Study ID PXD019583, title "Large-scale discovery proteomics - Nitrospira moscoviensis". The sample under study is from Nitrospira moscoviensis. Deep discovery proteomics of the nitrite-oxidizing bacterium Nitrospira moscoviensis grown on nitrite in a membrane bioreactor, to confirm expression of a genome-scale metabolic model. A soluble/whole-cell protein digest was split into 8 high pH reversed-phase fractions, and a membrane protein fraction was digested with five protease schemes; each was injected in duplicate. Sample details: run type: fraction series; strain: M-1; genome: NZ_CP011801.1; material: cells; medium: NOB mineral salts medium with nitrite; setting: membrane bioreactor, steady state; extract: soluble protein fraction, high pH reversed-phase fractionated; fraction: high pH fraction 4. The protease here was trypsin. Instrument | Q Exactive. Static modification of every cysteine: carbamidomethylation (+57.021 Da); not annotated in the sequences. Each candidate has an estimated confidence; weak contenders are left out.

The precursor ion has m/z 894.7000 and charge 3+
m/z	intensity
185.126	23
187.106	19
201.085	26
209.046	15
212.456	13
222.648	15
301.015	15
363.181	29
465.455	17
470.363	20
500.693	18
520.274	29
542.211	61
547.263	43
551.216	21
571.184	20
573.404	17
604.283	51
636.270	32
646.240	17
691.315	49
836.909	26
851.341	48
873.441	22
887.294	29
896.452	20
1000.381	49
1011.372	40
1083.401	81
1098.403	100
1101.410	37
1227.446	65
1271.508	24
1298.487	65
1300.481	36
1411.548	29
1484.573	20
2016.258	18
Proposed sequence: SAHDCSDGGLTVALAESCCSGPSGMR [0.99]
Modified residues: only the fixed ones
Elemental formula: C103H168N34O42S4
Theoretical neutral mass: 2681.0938 Da
Error: -5.8 ppm
Explained intensity: 75%
Observed mass: 2681.078 Da
Residues the ladder does not order: S1-C5, S6-G9, V12-A13, P22-S23, G24-R26
Ions assigned: [(185.126, "internal AL"), (201.085, "internal AE"), (363.181, "y(3)"), (500.693, "b(10)^2"), (542.211, "b(11)-H2O^2"), (547.263, "y(5)"), (551.216, "b(11)^2"), (571.184, "b(5)"), (604.283, "y(6)"), (636.270, "b(13)^2"), (691.315, "y(7)"), (851.341, "y(8)"), (887.294, "b(9)"), (1000.381, "b(10)"), (1011.372, "y(9)"), (1083.401, "b(11)-H2O"), (1098.403, "y(10)"), (1101.410, "b(11)"), (1227.446, "y(11)"), (1271.508, "b(13)"), (1298.487, "y(12)"), (1411.548, "y(13)")]